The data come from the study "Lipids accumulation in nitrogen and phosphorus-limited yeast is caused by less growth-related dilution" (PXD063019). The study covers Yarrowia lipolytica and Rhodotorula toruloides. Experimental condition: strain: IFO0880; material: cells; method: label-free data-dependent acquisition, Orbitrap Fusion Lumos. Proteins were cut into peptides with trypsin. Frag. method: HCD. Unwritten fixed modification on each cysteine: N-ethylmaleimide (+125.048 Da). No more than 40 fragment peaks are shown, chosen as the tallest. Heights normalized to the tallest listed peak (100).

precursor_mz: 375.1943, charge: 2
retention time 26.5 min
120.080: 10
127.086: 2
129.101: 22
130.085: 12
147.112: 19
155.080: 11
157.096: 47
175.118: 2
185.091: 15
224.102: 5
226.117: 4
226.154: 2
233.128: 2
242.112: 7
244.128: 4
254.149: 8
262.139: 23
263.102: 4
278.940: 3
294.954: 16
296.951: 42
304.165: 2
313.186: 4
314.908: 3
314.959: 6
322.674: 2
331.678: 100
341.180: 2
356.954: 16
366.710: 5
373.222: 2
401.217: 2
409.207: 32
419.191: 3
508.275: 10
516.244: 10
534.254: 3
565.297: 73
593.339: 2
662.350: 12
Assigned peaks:
y1: 147.112
y2: 262.139
y3: 409.207
y4: 508.275
y5: 565.297
y6: 662.350
y6^2: 331.678
b2: 185.091
b3: 242.112
b4: 341.180
y1-18: 129.101
y1-17: 130.085
y2-18: 244.128
y6-18^2: 322.674
b3-18: 224.102
a2: 157.096
a4: 313.186
int. PG-28: 127.086
int. PG: 155.080
int. PGV: 254.149
int. FD: 263.102
int. GVF: 304.165
int. PGVF: 401.217
int. GVFD: 419.191
int. PGVFD: 516.244
Imm-F: 120.080
Rank 1: SPGVFDK 0.99
Mods: none; Elemental formula: C34H52N8O11; Explained intensity: 80%; Measured neutral mass: 748.374 Da; Order taken from the database: none